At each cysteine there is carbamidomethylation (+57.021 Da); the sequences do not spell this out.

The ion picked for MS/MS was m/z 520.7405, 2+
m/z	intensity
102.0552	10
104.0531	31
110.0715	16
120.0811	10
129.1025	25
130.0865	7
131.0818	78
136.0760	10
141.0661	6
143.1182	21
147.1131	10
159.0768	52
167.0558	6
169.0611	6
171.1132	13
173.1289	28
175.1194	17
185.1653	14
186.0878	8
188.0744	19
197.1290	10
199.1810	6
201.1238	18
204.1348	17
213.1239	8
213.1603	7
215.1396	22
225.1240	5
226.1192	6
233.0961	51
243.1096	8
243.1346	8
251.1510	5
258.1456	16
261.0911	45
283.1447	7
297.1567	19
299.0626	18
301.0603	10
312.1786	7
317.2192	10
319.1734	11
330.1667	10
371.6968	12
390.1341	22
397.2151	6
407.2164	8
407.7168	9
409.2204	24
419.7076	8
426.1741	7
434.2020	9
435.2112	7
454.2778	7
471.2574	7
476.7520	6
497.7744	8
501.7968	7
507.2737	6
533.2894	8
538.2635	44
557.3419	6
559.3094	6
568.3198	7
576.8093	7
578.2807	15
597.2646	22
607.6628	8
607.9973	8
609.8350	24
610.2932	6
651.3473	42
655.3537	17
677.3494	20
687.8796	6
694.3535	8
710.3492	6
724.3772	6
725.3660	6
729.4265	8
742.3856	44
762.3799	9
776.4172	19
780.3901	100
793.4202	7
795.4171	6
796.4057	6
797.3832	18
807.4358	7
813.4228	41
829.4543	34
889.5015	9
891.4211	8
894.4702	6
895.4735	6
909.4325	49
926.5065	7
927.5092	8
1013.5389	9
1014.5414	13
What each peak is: 102.0552 = imm. E, 104.0531 = imm. M, 120.0811 = imm. F, 175.1194 = y1, 233.0961 = a2, 261.0911 = b2, 330.1667 = IES internal, 390.1341 = b3, 409.2204 = y3, 538.2635 = y4, 651.3473 = y5, 762.3799 = y6-H2O, 780.3901 = y6, 891.4211 = y7-H2O, 909.4325 = y7
Match: MEEIESFR 99%
Mods: none
Formula: C44H69N11O16S
Error: +1.9 ppm
Intensity explained: 30%
Cleavages seen: 6 of 7
Residues the ladder does not order: S6-F7
Likely interfering peptide: SAVADKHELLSLASSNHLGK, charge 4, m/z 520.03; its peaks: 147.1131 = y1, 159.0768 = b2, 204.1348 = y2, 258.1456 = b3, 317.2192 = y3, 454.2778 = y4, 568.3198 = y5, 655.3537 = y6, 742.3856 = y7, 813.4228 = y8, 926.5065 = y9, 1013.5389 = y10

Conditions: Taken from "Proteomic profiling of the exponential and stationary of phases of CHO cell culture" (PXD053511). Species of origin: Cricetulus griseus. Enzyme used for proteolysis: trypsin. Peptides were fragmented with HCD and the spectra were recorded on Orbitrap Eclipse.